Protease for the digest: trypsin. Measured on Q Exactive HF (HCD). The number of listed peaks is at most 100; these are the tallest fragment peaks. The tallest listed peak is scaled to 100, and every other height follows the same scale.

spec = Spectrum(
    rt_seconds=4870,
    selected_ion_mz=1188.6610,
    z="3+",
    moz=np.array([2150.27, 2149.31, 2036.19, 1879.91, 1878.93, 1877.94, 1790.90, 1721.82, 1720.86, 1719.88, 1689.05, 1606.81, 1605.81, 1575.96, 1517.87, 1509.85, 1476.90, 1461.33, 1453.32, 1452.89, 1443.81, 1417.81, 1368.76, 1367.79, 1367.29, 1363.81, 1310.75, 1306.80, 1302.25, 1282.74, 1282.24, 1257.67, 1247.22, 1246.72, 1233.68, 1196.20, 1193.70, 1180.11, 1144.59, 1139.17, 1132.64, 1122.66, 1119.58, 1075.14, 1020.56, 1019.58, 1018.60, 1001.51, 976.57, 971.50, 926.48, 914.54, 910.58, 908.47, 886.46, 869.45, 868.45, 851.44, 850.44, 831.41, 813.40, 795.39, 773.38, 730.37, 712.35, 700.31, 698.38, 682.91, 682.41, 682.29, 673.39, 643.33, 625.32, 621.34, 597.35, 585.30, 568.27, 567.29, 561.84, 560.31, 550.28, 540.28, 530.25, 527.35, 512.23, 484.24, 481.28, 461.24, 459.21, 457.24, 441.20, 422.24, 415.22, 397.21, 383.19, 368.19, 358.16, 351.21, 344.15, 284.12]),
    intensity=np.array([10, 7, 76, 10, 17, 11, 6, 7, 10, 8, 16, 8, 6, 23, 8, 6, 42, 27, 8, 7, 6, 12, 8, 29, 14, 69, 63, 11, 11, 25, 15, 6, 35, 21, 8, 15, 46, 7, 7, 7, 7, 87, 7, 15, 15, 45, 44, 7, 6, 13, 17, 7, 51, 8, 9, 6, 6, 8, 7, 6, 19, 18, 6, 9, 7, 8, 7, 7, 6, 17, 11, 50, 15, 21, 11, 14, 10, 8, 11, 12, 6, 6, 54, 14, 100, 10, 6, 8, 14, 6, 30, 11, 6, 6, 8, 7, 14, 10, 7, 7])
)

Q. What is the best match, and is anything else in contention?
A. DIETAISTLGATNQLPSYLVIGLAPDGGRLPLVAK
Estimated confidence: 99%

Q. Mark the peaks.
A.
512.23 b5-H2O
1122.66 y11
2036.19 y20
1363.81 y14
1310.75 y26++
530.25 b5
910.58 y9
643.33 b6
1193.70 y12
1018.60 y20++
1476.90 y15
1247.22 y24++ M+1
441.20 b4-H2O
1367.79 y27++ M+1
1461.33 y29++
1282.74 y25++ M+1
1575.96 y16
1246.72 y24++
813.40 b8-H2O
926.48 b9-H2O
1689.05 y17
625.32 b6-H2O
1196.20 y23++
1075.14 y21++
1282.24 y25++
459.21 b4
1367.29 y27++
358.16 b3
527.35 y5
1417.81 y28++
560.31 int PSYLV
1302.25 y26-NH3++
561.84 y11++
597.35 y12++
1306.80 y13
673.39 y14-H2O++
730.37 b7
1517.87 y30++
461.24 int LPSY
1001.51 b10
712.35 b7-H2O
682.91 y14++ M+1
1139.17 y22++
284.12 int APD
831.41 b8
415.22 int IETA
397.21 int LAPD
457.24 int TNQL
682.41 y14++

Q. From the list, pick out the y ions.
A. y5, y9, y11, y12, y13, y14, y15, y16, y17, y20, y21, y22, y23, y24, y25, y26, y27, y28, y29 and y30.